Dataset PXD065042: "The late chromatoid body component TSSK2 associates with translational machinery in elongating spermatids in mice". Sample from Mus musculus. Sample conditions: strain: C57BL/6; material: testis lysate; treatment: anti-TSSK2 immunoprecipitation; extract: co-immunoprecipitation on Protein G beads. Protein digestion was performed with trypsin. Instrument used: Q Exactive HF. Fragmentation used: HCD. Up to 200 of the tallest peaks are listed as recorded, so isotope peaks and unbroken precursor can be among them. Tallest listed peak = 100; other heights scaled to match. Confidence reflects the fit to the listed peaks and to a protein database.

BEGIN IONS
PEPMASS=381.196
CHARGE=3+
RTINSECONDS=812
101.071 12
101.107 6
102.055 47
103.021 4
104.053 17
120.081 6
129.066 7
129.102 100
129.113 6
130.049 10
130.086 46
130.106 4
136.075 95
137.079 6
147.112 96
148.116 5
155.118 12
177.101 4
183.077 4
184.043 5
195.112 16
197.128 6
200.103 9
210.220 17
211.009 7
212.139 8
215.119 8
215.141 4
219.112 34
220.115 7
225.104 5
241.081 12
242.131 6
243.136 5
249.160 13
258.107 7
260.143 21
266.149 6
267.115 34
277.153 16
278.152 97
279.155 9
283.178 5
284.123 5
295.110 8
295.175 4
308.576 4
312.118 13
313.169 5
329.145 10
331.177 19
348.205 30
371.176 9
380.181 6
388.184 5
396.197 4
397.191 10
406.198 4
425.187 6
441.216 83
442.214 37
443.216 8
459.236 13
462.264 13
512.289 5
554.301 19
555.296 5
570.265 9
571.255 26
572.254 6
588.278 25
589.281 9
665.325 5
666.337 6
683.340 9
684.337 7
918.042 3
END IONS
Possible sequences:
1. KMAQELYMK, probability 99%
Mods: none | Intensity explained: 74% | Bond coverage: 7 of 8 | Protein match: Eukaryotic translation initiation factor 3 subunit B (Eif3b, Q8JZQ9) | Observed mass: 1140.566 Da
Identified fragments: [(101.07, "imm. Q"), (101.11, "a1+"), (102.06, "imm. E"), (104.05, "imm. M"), (129.10, "y1-H2O+"), (130.09, "y1-NH3+"), (136.08, "imm. Y"), (137.08, "imm. Y isotope"), (147.11, "y1+"), (148.12, "y1+ isotope"), (200.10, "AQ internal"), (242.13, "b2-H2O+"), (249.16, "LY-CO internal"), (258.11, "QE internal"), (260.14, "b2+"), (267.12, "YM-CO internal"), (277.15, "LY internal"), (278.15, "y2+"), (279.16, "y2+ isotope"), (295.11, "YM internal"), (313.17, "b3-H2O+"), (329.15, "AQE internal"), (331.18, "b3+"), (406.20, "y6++"), (441.22, "y3+"), (442.21, "b4-NH3+"), (443.22, "b4-NH3+ isotope"), (459.24, "b4+"), (554.30, "y4+"), (570.27, "b5-H2O+"), (571.26, "b5-NH3+"), (572.25, "b5-NH3+ isotope"), (588.28, "b5+"), (589.28, "b5+ isotope"), (665.33, "y5-H2O+"), (683.34, "y5+"), (684.34, "y5+ isotope")]